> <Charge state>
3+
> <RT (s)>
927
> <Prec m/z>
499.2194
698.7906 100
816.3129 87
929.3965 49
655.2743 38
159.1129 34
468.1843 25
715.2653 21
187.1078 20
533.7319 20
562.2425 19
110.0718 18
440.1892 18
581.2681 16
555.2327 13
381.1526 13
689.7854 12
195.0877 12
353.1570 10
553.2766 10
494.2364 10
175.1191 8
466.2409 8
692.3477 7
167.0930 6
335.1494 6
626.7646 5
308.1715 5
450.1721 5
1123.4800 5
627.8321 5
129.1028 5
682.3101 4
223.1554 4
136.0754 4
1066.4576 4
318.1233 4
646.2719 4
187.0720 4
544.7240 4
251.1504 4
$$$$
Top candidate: VSGEGHITC(cam)GYC(cam)R (99%)
Mods: carbamidomethylation on C9 and carbamidomethylation on C12
Explained intensity: 81%
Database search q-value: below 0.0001
Protein's organism: Photorhabdus laumondii
Order taken from the database: G10-Y11
Annotated peaks:
* 110.0718 = imm. H
* 136.0754 = imm. Y
* 159.1129 = a2
* 167.0930 = int. GH-CO
* 175.1191 = y1
* 187.0720 = int. GE
* 187.1078 = b2
* 195.0877 = int. GH
* 223.1554 = int. HI-CO
* 251.1504 = int. HI
* 308.1715 = int. GHI
* 318.1233 = y2-NH3
* 335.1494 = y2
* 381.1526 = int. GEGH
* 533.7319 = y8++
* 555.2327 = y4
* 562.2425 = y9++
* 626.7646 = y10++
* 646.2719 = y11-H2O++
* 655.2743 = y11++
* 689.7854 = y12-H2O++
* 698.7906 = y12++
* 715.2653 = y5
* 816.3129 = y6
* 929.3965 = y7
* 1066.4576 = y8
* 1123.4800 = y9

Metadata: Source organism: Photorhabdus laumondii. The protease here was trypsin. The instrument was Q Exactive.